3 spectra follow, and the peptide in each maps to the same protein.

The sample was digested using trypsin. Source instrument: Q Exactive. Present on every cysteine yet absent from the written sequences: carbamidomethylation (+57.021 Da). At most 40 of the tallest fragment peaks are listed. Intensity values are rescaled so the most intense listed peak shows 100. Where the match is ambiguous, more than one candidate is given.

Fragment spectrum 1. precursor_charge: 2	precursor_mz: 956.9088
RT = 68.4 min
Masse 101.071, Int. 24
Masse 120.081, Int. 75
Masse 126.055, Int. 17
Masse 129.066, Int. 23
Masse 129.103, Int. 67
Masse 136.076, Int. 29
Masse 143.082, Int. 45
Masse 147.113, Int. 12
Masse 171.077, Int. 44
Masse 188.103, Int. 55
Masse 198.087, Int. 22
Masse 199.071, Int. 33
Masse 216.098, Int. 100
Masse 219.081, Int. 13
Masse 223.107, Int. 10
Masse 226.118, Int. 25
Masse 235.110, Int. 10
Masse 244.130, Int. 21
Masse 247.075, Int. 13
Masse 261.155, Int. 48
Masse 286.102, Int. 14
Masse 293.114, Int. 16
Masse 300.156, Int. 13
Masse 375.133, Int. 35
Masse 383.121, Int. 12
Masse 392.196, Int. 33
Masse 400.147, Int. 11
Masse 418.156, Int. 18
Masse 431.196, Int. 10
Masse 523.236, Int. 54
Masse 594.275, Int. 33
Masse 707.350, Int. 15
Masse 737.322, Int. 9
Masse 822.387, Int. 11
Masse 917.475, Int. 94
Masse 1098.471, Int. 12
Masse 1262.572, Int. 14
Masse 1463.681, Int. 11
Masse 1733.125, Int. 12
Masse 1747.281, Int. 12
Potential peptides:
* NTSDFSYEFDLAMMNK (prob. 99%)
Ion assignments:
Masse 101.071, Int. 24 = unassigned
Masse 120.081, Int. 75 = imm F
Masse 126.055, Int. 17 = unassigned
Masse 129.066, Int. 23 = unassigned
Masse 129.103, Int. 67 = y1-H2O
Masse 136.076, Int. 29 = imm Y
Masse 143.082, Int. 45 = unassigned
Masse 147.113, Int. 12 = y1
Masse 171.077, Int. 44 = unassigned
Masse 188.103, Int. 55 = a2
Masse 198.087, Int. 22 = b2-H2O
Masse 199.071, Int. 33 = b2-NH3
Masse 216.098, Int. 100 = b2
Masse 219.081, Int. 13 = unassigned
Masse 223.107, Int. 10 = unassigned
Masse 226.118, Int. 25 = unassigned
Masse 235.110, Int. 10 = FS internal
Masse 244.130, Int. 21 = y2-NH3
Masse 247.075, Int. 13 = unassigned
Masse 261.155, Int. 48 = y2
Masse 286.102, Int. 14 = b3-NH3
Masse 293.114, Int. 16 = YE internal
Masse 300.156, Int. 13 = DLA internal
Masse 375.133, Int. 35 = unassigned
Masse 383.121, Int. 12 = unassigned
Masse 392.196, Int. 33 = y3
Masse 400.147, Int. 11 = b4-H2O
Masse 418.156, Int. 18 = b4
Masse 431.196, Int. 10 = DLAM internal
Masse 523.236, Int. 54 = y4
Masse 594.275, Int. 33 = y5
Masse 707.350, Int. 15 = y6
Masse 737.322, Int. 9 = unassigned
Masse 822.387, Int. 11 = y7
Masse 917.475, Int. 94 = unassigned
Masse 1098.471, Int. 12 = unassigned
Masse 1262.572, Int. 14 = unassigned
Masse 1463.681, Int. 11 = unassigned
Masse 1733.125, Int. 12 = unassigned
Masse 1747.281, Int. 12 = unassigned

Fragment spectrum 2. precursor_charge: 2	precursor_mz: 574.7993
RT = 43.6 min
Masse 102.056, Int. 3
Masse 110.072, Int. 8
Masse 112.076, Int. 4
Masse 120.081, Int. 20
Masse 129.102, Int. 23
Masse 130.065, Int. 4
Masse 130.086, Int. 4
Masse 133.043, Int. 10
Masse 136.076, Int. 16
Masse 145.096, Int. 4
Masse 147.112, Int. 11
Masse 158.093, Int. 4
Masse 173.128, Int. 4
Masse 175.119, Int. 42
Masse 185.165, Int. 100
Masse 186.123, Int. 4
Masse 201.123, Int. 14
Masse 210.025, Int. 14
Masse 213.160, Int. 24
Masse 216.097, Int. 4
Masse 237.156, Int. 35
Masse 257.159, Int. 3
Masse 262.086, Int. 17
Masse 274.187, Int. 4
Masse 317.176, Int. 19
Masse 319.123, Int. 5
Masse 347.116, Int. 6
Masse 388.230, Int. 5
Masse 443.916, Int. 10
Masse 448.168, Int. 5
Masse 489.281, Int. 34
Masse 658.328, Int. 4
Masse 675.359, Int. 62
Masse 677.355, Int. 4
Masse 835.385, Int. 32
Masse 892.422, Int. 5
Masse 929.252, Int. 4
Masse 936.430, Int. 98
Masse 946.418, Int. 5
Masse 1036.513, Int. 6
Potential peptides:
* LVTCWTNVR (prob. 99%)
Ion assignments:
Masse 102.056, Int. 3 = unassigned
Masse 110.072, Int. 8 = unassigned
Masse 112.076, Int. 4 = unassigned
Masse 120.081, Int. 20 = unassigned
Masse 129.102, Int. 23 = unassigned
Masse 130.065, Int. 4 = unassigned
Masse 130.086, Int. 4 = unassigned
Masse 133.043, Int. 10 = imm C(cam)
Masse 136.076, Int. 16 = unassigned
Masse 145.096, Int. 4 = unassigned
Masse 147.112, Int. 11 = unassigned
Masse 158.093, Int. 4 = y1-NH3
Masse 173.128, Int. 4 = VT-CO internal
Masse 175.119, Int. 42 = y1
Masse 185.165, Int. 100 = a2
Masse 186.123, Int. 4 = unassigned
Masse 201.123, Int. 14 = VT internal
Masse 210.025, Int. 14 = unassigned
Masse 213.160, Int. 24 = b2
Masse 216.097, Int. 4 = TN internal
Masse 237.156, Int. 35 = unassigned
Masse 257.159, Int. 3 = y2-NH3
Masse 262.086, Int. 17 = TC internal
Masse 274.187, Int. 4 = y2
Masse 317.176, Int. 19 = unassigned
Masse 319.123, Int. 5 = CW-CO internal
Masse 347.116, Int. 6 = CW internal
Masse 388.230, Int. 5 = y3
Masse 443.916, Int. 10 = unassigned
Masse 448.168, Int. 5 = unassigned
Masse 489.281, Int. 34 = y4
Masse 658.328, Int. 4 = y5-NH3
Masse 675.359, Int. 62 = y5
Masse 677.355, Int. 4 = unassigned
Masse 835.385, Int. 32 = y6
Masse 892.422, Int. 5 = unassigned
Masse 929.252, Int. 4 = unassigned
Masse 936.430, Int. 98 = y7
Masse 946.418, Int. 5 = unassigned
Masse 1036.513, Int. 6 = unassigned

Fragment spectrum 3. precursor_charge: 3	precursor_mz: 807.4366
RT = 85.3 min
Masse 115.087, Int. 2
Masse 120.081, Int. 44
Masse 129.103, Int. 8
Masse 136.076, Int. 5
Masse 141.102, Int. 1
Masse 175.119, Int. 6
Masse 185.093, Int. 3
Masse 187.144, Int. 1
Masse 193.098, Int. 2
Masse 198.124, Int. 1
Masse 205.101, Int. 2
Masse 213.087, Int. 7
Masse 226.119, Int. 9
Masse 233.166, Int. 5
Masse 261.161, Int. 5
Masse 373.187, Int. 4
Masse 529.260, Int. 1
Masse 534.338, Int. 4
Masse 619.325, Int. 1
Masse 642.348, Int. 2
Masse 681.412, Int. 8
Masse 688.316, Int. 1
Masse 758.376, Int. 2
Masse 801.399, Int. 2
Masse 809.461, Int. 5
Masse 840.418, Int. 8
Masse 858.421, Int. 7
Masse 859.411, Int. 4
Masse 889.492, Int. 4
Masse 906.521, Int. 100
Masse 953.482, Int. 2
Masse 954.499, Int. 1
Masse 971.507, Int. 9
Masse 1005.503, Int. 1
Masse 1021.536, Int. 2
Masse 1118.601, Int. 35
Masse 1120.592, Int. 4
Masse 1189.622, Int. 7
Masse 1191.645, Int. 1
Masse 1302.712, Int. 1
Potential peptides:
* GLKDDIDTIFLAPDPQFFVLR (prob. 99%)
Ion assignments:
Masse 115.087, Int. 2 = unassigned
Masse 120.081, Int. 44 = imm F
Masse 129.103, Int. 8 = unassigned
Masse 136.076, Int. 5 = unassigned
Masse 141.102, Int. 1 = b3-H2O++
Masse 175.119, Int. 6 = y1
Masse 185.093, Int. 3 = PD-CO internal
Masse 187.144, Int. 1 = unassigned
Masse 193.098, Int. 2 = unassigned
Masse 198.124, Int. 1 = PQ-CO internal
Masse 205.101, Int. 2 = unassigned
Masse 213.087, Int. 7 = PD internal
Masse 226.119, Int. 9 = PQ internal
Masse 233.166, Int. 5 = IF-CO internal
Masse 261.161, Int. 5 = IF internal
Masse 373.187, Int. 4 = PQF internal
Masse 529.260, Int. 1 = b5
Masse 534.338, Int. 4 = y4
Masse 619.325, Int. 1 = PQFFV internal
Masse 642.348, Int. 2 = b6
Masse 681.412, Int. 8 = y5
Masse 688.316, Int. 1 = unassigned
Masse 758.376, Int. 2 = unassigned
Masse 801.399, Int. 2 = unassigned
Masse 809.461, Int. 5 = y6
Masse 840.418, Int. 8 = b8-H2O
Masse 858.421, Int. 7 = b8
Masse 859.411, Int. 4 = unassigned
Masse 889.492, Int. 4 = y7-NH3
Masse 906.521, Int. 100 = y7
Masse 953.482, Int. 2 = b9-H2O
Masse 954.499, Int. 1 = unassigned
Masse 971.507, Int. 9 = b9
Masse 1005.503, Int. 1 = unassigned
Masse 1021.536, Int. 2 = y8
Masse 1118.601, Int. 35 = y9
Masse 1120.592, Int. 4 = unassigned
Masse 1189.622, Int. 7 = y10
Masse 1191.645, Int. 1 = unassigned
Masse 1302.712, Int. 1 = b12

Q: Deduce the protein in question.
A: Phosphopantetheine adenylyltransferase (coaD, A0A0B7GTR9, Treponema phagedenis).

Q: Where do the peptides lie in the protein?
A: LVTCWTNVR (57-65), NTSDFSYEFDLAMMNK (91-106), GLKDDIDTIFLAPDPQFFVLR (107-127).

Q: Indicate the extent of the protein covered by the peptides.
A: Covered residues: 46/163 (28%).